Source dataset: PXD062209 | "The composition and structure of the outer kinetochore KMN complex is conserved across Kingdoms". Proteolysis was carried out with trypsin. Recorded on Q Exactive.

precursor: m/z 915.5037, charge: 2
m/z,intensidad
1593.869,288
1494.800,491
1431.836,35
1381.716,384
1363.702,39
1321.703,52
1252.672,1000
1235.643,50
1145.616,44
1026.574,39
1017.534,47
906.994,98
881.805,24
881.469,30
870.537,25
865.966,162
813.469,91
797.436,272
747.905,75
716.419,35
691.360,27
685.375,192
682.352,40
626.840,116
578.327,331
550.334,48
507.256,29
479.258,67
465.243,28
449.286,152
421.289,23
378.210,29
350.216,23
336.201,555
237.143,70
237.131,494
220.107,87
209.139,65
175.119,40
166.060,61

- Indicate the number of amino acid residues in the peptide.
  15 residues in total.

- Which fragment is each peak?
  y(1)+ 175.119
a(2)+ 209.139
b(2)+ 237.131
b(3)+ 336.201
int(HVI) 350.216
a(4)+ 421.289
b(4)+ 449.286
int(HVIE) 479.258
a(5)+ 550.334
b(5)+ 578.327
y(10)++ 626.840
y(11)-H2O++ 682.352
y(5)+ 685.375
y(11)++ 691.360
y(12)++ 747.905
y(13)++ 797.436
y(6)+ 813.469
y(14)++ 865.966
p-NH3++ 906.994
b(9)+ 1017.534
y(8)+ 1026.574
b(10)+ 1145.616
y(10)-NH3+ 1235.643
y(10)+ 1252.672
y(11)-H2O+ 1363.702
y(11)+ 1381.716
y(12)+ 1494.800
y(13)+ 1593.869

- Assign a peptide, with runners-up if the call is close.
  VHVIEPENVKPNLWR (prob. 0.99)

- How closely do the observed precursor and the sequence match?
  The calculated m/z comes out at 915.5047, for an error of -1.1 ppm.

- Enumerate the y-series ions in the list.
  y1, y5, y6, y8, y10, y11, y12, y13 and y14.

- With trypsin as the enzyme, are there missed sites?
  Count: 0.

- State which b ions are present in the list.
  b2, b3, b4, b5, b9 and b10.